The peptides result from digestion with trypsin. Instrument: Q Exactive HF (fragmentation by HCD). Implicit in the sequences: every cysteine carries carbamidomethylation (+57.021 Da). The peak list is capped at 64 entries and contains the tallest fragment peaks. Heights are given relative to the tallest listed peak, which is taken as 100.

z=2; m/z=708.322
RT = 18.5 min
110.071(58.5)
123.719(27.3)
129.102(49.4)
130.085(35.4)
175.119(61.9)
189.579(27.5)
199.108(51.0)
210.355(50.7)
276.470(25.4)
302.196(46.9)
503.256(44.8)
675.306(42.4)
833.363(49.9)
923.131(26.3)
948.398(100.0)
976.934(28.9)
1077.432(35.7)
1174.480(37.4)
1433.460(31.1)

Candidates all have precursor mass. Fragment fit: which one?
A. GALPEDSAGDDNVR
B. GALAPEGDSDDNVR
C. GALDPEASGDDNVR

A: GALPEDSAGDDNVR. Matched b and y ions by option: 7 for A, 3 for B and 5 for C.

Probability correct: 0.99
Ions assigned:
y1	175.119
y4	503.256
y6	675.306
y8	833.363
y9	948.398
y10	1077.432
y11	1174.480